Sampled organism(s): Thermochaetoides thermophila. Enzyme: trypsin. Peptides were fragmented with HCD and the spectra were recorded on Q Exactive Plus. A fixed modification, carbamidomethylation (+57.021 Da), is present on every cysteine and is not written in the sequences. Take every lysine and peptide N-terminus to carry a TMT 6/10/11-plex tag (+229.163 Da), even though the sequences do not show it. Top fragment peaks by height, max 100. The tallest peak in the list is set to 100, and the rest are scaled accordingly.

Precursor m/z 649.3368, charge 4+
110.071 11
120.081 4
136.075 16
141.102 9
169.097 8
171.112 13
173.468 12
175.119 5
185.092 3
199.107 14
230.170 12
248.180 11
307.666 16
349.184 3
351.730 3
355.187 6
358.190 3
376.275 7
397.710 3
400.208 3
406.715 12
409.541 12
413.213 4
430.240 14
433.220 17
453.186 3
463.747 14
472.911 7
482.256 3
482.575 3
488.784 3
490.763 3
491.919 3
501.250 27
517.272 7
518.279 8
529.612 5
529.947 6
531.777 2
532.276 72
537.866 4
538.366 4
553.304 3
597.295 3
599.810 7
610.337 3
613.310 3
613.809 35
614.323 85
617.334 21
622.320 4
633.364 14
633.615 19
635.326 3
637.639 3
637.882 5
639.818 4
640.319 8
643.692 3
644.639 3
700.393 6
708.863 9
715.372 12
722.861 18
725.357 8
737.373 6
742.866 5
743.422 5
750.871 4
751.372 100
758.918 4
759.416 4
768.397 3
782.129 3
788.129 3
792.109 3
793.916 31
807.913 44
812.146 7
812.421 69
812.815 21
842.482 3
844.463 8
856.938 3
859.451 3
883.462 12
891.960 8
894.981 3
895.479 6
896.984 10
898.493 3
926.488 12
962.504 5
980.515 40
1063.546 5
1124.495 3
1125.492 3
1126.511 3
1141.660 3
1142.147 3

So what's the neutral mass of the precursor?
The calculation (m/z − 1.00728) × 4 returns 2593.318 Da.

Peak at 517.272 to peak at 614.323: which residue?
A residue mass of 97.053, that of proline (P), matches the observed gap of 97.051.

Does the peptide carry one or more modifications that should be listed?
No reportable modification.

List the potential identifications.
1. RAENPEHYAFGLPAPTPSPSAR (confidence 99%)

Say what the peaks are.
751.372 b(11)++; 614.323 y(6); 532.276 b(7)++; 812.421 y(8); 807.913 b(12)++; 980.515 y(10); 613.809 b(8)++; 501.250 b(11)+++; 722.861 b(10)++; 433.220 b(9)+++; 136.075 Imm-Y; 307.666 y(6)++; 463.747 b(6)++; 199.107 PT internal; 430.240 y(4); 171.112 GL internal; 926.488 b(6); 883.462 y(9); 715.372 y(7); 409.541 b(8)+++; 406.715 y(8)++; 230.170 whole tag; 110.071 Imm-H; 141.102 PA-CO internal; 169.097 PA internal; 640.319 b(9)-H2O++; 891.960 b(14)++; 517.272 y(5); 700.393 b(4); 355.187 b(7)+++; 962.504 y(10)-H2O; 742.866 b(11)-NH3++; 175.119 y(1); 1063.546 b(7); 413.213 y(4)-NH3; 120.081 Imm-F; 597.295 y(6)-NH3; 490.763 y(10)++; 185.092 PS internal; 898.493 a(6); 397.710 y(8)-H2O++; 358.190 y(7)++; 349.184 y(7)-H2O++

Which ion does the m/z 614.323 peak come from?
m/z 614.323 is y(6): the last 6 residues (PSPSAR), charge 1+.

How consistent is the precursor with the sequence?
-2.3 ppm, based on a calculated m/z of 649.3383.